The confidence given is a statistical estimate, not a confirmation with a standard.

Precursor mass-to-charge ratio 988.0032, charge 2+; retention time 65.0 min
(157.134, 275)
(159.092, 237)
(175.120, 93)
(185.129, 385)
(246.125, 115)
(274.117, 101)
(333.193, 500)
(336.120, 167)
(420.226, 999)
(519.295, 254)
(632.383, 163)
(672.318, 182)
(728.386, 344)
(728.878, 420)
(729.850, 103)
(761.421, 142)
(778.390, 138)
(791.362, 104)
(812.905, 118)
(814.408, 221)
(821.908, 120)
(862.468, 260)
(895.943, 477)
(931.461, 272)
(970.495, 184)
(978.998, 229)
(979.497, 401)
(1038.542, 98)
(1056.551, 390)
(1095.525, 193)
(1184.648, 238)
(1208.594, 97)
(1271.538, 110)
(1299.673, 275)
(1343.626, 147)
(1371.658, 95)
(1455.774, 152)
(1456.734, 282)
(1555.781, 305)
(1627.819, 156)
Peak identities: 157.134 (a(2)), 159.092 (imm. W), 185.129 (b(2)), 246.125 (internal-SW-CO), 274.117 (internal-SW), 333.193 (y(2)), 336.120 (internal-YGD), 420.226 (y(3)), 519.295 (y(4)), 632.383 (y(5)), 672.318 (b(12)²⁺), 728.386 (y(12)²⁺), 761.421 (y(6)), 778.390 (b(14)²⁺), 791.362 (b(8)), 812.905 (b(15)-H2O²⁺), 814.408 (y(14)²⁺), 821.908 (b(15)²⁺), 862.468 (y(7)), 895.943 (y(15)²⁺), 931.461 (y(16)²⁺), 978.998 (p-H2O²⁺), 979.497 (p-NH3²⁺), 1038.542 (y(8)-H2O), 1056.551 (y(8)), 1095.525 (b(10)-H2O), 1184.648 (y(9)), 1299.673 (y(10)), 1343.626 (b(12)), 1455.774 (y(12)), 1555.781 (b(14)), 1627.819 (y(14))
Suggested sequence: IAYGDGVDKH[Carbamidomethyl]TELVSWK (0.90)
PTMs: carbamidomethylation on H10
Elemental formula: C89H135N23O28
Monoisotopic mass: 1973.9847 Da
Mass error: +3.6 ppm
Explained intensity: 85%
Bond coverage: 13 of 16
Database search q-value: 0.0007
Precursor neutral mass: 1973.992 Da

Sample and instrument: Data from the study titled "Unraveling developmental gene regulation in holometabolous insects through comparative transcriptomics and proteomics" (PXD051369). The sample was obtained from Bombyx mori. Recorded for this sample: material: whole animal; time: pupa, day 3 post-pupation; stage: pupa. Protease: trypsin. MS instrument: Orbitrap Exploris 480 | fragmentation: HCD.